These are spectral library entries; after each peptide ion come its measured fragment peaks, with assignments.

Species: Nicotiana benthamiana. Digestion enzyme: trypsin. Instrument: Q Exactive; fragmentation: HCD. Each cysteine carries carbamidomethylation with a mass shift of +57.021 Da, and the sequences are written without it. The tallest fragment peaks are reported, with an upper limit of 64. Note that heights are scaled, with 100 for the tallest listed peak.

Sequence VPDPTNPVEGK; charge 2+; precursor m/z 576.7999
167.055	9	?
169.061	7	?
169.097	32	?
169.133	8	a2
175.119	10	?
185.091	9	?
186.087	23	?
197.127	6	b2
204.133	8	y2
207.112	2	?
213.086	23	?
215.138	8	?
221.084	5	?
235.143	5	?
239.094	27	?
243.133	5	?
246.157	4	?
246.180	16	?
249.159	2	?
262.150	5	?
263.137	3	?
268.978	3	?
285.008	21	?
287.139	2	?
299.061	24	?
303.020	4	?
312.154	5	b3
313.151	3	?
315.166	4	y3-H2O
332.159	100	?
333.178	2	y3
334.178	3	?
344.976	6	?
355.069	82	?
373.079	7	?
391.193	3	b4-H2O
403.233	39	?
409.244	30	?
415.034	8	?
418.992	11	?
421.223	15	y8^2
431.228	45	?
449.239	3	?
477.241	6	?
478.742	3	y9^2
480.280	11	?
490.265	3	?
527.263	18	y10^2
529.297	9	y5
559.322	5	?
560.277	3	?
624.300	3	b6
643.341	3	y6
691.339	10	?
723.350	3	?
744.396	3	y7
841.440	36	y8
852.415	4	?
854.400	20	?
908.427	6	?
909.419	2	?
956.463	14	y9
967.487	10	?
1053.523	5	y10
Estimated probability: 99%